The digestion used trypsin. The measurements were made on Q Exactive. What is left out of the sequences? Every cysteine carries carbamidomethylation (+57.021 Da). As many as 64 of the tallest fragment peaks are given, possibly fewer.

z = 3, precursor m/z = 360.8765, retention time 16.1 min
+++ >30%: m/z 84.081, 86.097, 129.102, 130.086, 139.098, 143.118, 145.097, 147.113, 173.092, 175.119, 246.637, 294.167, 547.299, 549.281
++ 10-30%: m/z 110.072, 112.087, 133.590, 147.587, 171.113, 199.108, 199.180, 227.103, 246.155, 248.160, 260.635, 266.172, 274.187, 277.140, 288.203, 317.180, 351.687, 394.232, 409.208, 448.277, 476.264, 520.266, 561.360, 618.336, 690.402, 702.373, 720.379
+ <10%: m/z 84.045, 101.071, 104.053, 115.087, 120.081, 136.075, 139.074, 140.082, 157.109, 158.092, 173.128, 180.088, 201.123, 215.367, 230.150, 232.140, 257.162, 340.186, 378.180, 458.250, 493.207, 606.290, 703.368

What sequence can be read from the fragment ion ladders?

The precursor, m/z 360.8765 with charge state 3+, has neutral mass 1079.608 Da.

y ions, from the C-terminus, starting at water plus a proton (19.018):
y1 147.113: +128.095 = K
y2 248.160: +101.047 = T
y4 448.277: +200.117 = a mass that would fit L/I + S, or T + V
y5 561.360: +113.083 = L/I
y6 690.402: +129.042 = E
Taking the last y ion from MH+ leaves 390.21 = unidentified residues

Stepping through the b ions from the N-terminus, beginning from a proton (1.007):
b2 294.167: +293.160 = a mass that would fit H + R
b4 520.266: +226.099 = a mass that would fit E + P
b6 720.379: +200.113 = a mass that would fit L/I + S, or T + V
Difference between MH+ less water and the last b ion: 342.23 = unidentified residues

The complement of y 690.402 lies 97.05 from b 294.167: P
The complement of y 448.277 lies 87.03 from b 720.379: S
The complement of y 248.160 lies 113.08 from b 720.379: L/I

Putting the steps together: [293.160 Da]PELSLTK. This is not a full sequence. Each L may be isoleucine.

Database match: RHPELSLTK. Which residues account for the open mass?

The gap of 293.160 is RH, calculated 293.160.
Whole peptide: calculated 1079.609 Da, measured 1079.608.

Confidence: very high
Fragment ions: [(84.045, "immonium E-H2O"), (84.081, "immonium K-NH3"), (86.097, "immonium L/I"), (110.072, "immonium H"), (112.087, "immonium R-NH3"), (129.102, "y1-H2O"), (130.086, "y1-NH3"), (139.074, "b2-NH3++"), (147.113, "y1"), (147.587, "b2++"), (173.128, "LS-CO internal"), (199.108, "PE-CO internal"), (201.123, "LS internal"), (227.103, "PE internal"), (230.150, "y2-H2O"), (248.160, "y2"), (260.635, "b4++"), (266.172, "a2"), (277.140, "b2-NH3"), (294.167, "b2"), (317.180, "b5++"), (340.186, "PEL internal"), (351.687, "b6-H2O++"), (394.232, "y7++"), (448.277, "y4"), (520.266, "b4"), (561.360, "y5"), (690.402, "y6"), (702.373, "b6-H2O"), (720.379, "b6")]